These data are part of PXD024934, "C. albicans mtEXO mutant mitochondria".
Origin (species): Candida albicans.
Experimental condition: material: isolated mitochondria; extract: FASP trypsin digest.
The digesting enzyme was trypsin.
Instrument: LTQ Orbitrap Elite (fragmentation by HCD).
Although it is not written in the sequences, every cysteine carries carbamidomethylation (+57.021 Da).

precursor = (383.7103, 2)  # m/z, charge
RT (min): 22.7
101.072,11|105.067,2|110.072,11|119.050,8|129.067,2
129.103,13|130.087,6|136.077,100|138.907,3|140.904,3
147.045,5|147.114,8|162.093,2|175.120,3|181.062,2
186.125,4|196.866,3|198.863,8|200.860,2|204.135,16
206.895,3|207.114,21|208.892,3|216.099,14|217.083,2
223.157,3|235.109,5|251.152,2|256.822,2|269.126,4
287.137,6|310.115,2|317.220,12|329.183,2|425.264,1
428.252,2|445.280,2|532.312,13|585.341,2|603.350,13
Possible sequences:
* YASQIGK	confident, 99%
Calculated mass: 765.4021 Da | Bond coverage: 6 of 6 | Protein's organism: Candida albicans | Order not fixed by the main ion series: none
Peak identities: imm(Q) = 101.072, y1-H2O = 129.103, y1-NH3 = 130.087, imm(Y) = 136.077, y1 = 147.114, y2-H2O = 186.125, y2 = 204.135, a2 = 207.114, SQ internal = 216.099, b2 = 235.109, ASQ-H2O internal = 269.126, ASQ internal = 287.137, y3 = 317.220, SQI internal = 329.183, y4-NH3 = 428.252, y4 = 445.280, y5 = 532.312, y6-H2O = 585.341, y6 = 603.350